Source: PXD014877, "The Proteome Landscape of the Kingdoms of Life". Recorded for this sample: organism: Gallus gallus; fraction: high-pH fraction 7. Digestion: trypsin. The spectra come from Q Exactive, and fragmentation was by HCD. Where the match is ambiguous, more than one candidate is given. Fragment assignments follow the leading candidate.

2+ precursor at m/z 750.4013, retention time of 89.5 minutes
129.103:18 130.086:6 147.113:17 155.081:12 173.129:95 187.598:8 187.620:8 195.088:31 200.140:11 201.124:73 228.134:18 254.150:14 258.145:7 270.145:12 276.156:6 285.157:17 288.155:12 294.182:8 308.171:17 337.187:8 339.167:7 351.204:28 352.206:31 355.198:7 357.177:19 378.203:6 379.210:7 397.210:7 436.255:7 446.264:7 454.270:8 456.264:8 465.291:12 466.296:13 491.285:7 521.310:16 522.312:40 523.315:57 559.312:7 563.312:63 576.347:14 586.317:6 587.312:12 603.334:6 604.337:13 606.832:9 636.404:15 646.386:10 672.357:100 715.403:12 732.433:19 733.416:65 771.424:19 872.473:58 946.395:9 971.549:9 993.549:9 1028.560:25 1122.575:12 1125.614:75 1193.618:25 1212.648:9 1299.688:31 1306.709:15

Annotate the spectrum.
y1 +K 147.113
y2 +E 276.156
y4 +AV 446.264
y6 +PE 672.357
y7 +V 771.424
y8 +T 872.473
y9 +V 971.549
y10 +G 1028.560
y11 +P 1125.614
y11^2 563.312
y12 +S 1212.648
y12^2 606.832
y13 +S 1299.688
b2 +TV 201.124
b3 +S 288.155
y1-18 129.103
y1-17 130.086
y2-18 258.145
b3-18 270.145
b4-18 357.177
a2 173.129
int. PG 155.081
int. PGV 254.150
int. PGVT 355.198
int. VPEA 397.210
int. PGVTV 454.270

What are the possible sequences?
* TVSSPGVTVPEAVEK | 0.99

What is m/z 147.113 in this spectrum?
The m/z 147.113 peak is y1, meaning the last residue (K), charge 1+.

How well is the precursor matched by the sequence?
The mass error is +0.1 ppm, as the calculated m/z is 750.4012.

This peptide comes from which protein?
Bifunctional purine biosynthesis protein ATIC (ATIC, P31335, Gallus gallus), residues 110 to 124; it is shared, with other genes numbering 1.